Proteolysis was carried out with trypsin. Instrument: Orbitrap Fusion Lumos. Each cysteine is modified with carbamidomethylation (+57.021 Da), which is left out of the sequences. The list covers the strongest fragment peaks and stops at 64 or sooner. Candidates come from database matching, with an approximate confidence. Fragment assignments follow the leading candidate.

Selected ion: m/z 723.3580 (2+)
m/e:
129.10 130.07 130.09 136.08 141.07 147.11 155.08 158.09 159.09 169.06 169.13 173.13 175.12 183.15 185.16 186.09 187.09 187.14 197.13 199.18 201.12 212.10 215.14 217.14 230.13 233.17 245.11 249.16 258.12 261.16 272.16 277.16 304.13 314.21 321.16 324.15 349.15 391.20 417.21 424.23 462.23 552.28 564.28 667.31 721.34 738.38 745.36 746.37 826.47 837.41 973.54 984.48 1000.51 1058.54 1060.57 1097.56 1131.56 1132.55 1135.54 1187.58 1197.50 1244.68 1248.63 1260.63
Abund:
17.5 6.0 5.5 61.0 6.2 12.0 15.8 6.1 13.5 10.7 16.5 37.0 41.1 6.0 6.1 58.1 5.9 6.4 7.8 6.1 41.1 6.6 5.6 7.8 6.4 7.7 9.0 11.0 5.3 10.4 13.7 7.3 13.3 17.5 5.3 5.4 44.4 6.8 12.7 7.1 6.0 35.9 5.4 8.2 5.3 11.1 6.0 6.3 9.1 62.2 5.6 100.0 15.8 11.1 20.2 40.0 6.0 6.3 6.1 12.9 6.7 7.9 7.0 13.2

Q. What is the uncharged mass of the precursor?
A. Mass (neutral) 1444.701 Da, computed as (m/z − 1.00728) × 2.

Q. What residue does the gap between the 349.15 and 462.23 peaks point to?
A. Observed difference: 113.08. Matching residue: leucine or isoleucine (L/I). Residue mass: 113.08.

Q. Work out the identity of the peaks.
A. 175.12 = y1 | 552.28 = y4 | 667.31 = y5 | 837.41 = y7 | 984.48 = y8 | 1097.56 = y9 | 1260.63 = y10 | 186.09 = b2 | 349.15 = b3 | 462.23 = b4 | 169.06 = b2-NH3 | 158.09 = a2 | 321.16 = a3 | 233.17 = internal LF-CO | 249.16 = internal YL-CO | 261.16 = internal LF | 277.16 = internal YL | 391.20 = internal NYL | 424.23 = internal YLF | 136.08 = immonium Y

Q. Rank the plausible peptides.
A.
1. ANYLFLGDYVDR	99%